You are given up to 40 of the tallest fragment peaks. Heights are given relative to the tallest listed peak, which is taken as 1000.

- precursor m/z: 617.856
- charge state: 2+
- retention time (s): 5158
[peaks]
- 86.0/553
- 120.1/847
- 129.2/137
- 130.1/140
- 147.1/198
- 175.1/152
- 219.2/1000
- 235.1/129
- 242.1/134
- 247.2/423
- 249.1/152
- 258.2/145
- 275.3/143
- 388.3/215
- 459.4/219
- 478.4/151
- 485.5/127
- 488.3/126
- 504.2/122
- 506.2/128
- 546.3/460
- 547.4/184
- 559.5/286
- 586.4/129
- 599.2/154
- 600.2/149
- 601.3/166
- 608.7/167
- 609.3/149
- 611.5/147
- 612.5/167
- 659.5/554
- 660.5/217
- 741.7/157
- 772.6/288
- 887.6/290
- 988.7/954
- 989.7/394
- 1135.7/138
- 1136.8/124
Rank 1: VFTDLLSALQK
Est. probability: 99%
Mods: none
Chemical formula: C57H95N13O17
Explained intensity: 77%
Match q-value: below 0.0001
Fragment assignments:
L/I immonium	86.0
F immonium	120.1
y1-18	129.2
y1-17	130.1
y1	147.1
a2	219.2
b2	247.2
y2-17	258.2
y2	275.3
y3	388.3
y4	459.4
y5	546.3
y5 isotope	547.4
y10-18^2+	559.5
parent-18^2+	608.7
y6	659.5
y6 isotope	660.5
y7	772.6
y8	887.6
y9	988.7
y9 isotope	989.7
y10	1135.7
y10 isotope	1136.8

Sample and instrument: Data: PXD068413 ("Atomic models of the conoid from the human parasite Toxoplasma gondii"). Source species: Toxoplasma gondii. Protease: trypsin. Instrument: Orbitrap Eclipse. Expect fragment mass errors of up to 0.5 m/z.